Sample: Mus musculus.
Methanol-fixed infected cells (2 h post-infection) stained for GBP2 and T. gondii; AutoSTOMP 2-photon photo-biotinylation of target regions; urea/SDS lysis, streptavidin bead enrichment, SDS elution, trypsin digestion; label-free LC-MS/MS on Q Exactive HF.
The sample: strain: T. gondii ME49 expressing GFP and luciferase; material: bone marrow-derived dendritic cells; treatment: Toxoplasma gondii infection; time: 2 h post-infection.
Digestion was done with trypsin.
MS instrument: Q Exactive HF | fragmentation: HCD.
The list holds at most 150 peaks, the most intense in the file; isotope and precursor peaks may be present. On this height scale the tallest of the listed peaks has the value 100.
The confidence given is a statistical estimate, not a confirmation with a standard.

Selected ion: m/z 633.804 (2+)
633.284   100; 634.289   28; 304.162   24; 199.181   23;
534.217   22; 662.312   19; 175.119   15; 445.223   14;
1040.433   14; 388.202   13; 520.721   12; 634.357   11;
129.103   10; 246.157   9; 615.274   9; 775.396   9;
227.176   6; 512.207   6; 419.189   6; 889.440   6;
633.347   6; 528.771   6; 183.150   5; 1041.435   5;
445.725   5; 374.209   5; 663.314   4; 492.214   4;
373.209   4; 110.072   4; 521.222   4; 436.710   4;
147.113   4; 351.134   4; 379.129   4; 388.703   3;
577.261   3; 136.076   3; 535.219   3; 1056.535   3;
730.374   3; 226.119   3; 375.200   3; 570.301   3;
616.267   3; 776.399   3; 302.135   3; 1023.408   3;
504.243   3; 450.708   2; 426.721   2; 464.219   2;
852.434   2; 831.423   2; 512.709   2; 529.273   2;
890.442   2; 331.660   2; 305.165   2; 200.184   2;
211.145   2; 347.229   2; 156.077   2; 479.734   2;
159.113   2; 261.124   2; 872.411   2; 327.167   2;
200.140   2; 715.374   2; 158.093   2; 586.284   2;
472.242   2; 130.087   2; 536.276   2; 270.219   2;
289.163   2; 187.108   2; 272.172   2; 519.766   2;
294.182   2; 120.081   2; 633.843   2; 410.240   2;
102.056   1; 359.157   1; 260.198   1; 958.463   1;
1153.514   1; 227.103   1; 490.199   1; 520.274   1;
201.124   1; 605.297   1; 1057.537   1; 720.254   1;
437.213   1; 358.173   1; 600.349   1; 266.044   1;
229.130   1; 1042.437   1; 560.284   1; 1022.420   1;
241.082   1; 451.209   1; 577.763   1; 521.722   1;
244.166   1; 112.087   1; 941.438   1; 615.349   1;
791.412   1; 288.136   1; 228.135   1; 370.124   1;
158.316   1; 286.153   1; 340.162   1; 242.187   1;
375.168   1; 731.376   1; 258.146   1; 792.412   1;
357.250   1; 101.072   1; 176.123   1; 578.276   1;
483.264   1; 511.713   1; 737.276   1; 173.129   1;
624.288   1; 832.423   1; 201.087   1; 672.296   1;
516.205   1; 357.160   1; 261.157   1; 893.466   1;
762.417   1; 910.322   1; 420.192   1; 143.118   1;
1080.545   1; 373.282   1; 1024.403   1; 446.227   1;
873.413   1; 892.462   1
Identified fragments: 175.119 y(1) | 304.162 y(2) | 419.189 y(3) | 534.217 y(4) | 662.312 y(5) | 331.660 y(5)(2+) | 775.396 y(6) | 388.202 y(6)(2+) | 889.440 y(7) | 445.223 y(7)(2+) | 1040.433 y(8) | 520.721 y(8)(2+) | 1153.514 y(9) | 577.261 y(9)(2+) | 227.176 b(2) | 492.214 b(4) | 605.297 b(5) | 158.093 y(1)-NH3 | 286.153 y(2)-H2O | 516.205 y(4)-H2O | 872.411 y(7)-NH3 | 436.710 y(7)-NH3(2+) | 1022.420 y(8)-H2O | 1023.408 y(8)-NH3 | 511.713 y(8)-H2O(2+) | 512.207 y(8)-NH3(2+) | 199.181 a(2) | 464.219 a(4) | 200.140 int NL-CO | 228.135 int NL | 242.187 int LK | 266.044 int C[Trioxidation]N | 359.157 int KDD | 379.129 int IC[Trioxidation]N | 472.242 int LKDD | 102.056 imm. E | 112.087 imm. R-NH3 | 176.123 y(1) M+1 | 200.184 a(2) M+1 | 305.165 y(2) M+1 | 388.703 y(6)(2+) M+1 | 420.192 y(3) M+1 | 437.213 y(7)-NH3(2+) M+1 | 445.725 y(7)(2+) M+1 | 446.227 y(7)(2+) M+2 | 512.709 y(8)-NH3(2+) M+1 | 521.222 y(8)(2+) M+1 | 521.722 y(8)(2+) M+2 | 535.219 y(4) M+1 | 577.763 y(9)(2+) M+1 | 663.314 y(5) M+1 | 776.399 y(6) M+1 | 873.413 y(7)-NH3 M+1 | 890.442 y(7) M+1 | 1024.403 y(8)-NH3 M+1 | 1041.435 y(8) M+1 | 1042.437 y(8) M+2
ID: IIC[Trioxidation]NLKDDER (high, 90%)
Mods: trioxidation on C3
Elemental formula: C50H87N15O21S
Monoisotopic mass: 1265.5922 Da
Matched intensity: 46%
Bonds covered: 9 of 9
Source protein: Thioredoxin reductase 1, cytoplasmic (Txnrd1, Q9JMH6)
Location: 539-548
Neutral mass: 1265.593 Da